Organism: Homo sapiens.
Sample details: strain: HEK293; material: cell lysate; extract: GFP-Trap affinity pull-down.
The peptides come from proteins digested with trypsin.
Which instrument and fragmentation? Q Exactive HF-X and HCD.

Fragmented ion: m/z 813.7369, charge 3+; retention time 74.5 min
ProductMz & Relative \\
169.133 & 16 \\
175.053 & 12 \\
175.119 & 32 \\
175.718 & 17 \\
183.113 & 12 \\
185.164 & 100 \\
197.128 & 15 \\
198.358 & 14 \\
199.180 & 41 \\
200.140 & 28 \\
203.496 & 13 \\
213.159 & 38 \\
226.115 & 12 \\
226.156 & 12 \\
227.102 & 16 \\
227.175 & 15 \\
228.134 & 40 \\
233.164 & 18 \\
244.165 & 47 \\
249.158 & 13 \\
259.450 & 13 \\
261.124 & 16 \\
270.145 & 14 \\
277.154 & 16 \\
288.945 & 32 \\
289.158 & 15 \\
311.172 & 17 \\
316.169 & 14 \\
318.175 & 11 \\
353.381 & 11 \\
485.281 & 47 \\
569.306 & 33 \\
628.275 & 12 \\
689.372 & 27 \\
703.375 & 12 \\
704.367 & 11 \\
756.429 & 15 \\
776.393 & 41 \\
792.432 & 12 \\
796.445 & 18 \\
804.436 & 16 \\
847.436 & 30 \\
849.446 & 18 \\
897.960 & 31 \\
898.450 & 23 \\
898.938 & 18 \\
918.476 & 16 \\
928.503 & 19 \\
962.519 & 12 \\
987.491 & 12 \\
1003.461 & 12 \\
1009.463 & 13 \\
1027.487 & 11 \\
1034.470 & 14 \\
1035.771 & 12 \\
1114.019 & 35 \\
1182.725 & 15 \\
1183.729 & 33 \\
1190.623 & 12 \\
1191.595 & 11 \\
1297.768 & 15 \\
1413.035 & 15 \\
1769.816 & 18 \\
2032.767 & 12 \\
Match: VICAEEPYICKDFPETNNILK, probability 0.90
Modifications: none | Chemical formula: C109H171N25O34S2 | Calculated mass: 2438.1862 Da | Explained intensity: 24% | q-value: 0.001 | Protein's organism: Homo sapiens
Peak identities:
mz,ion
244.165,y4++
928.503,y8
1190.623,y10
849.446,y14++
897.960,y15++
1114.019,y19++
213.159,b2
316.169,b3
185.164,a2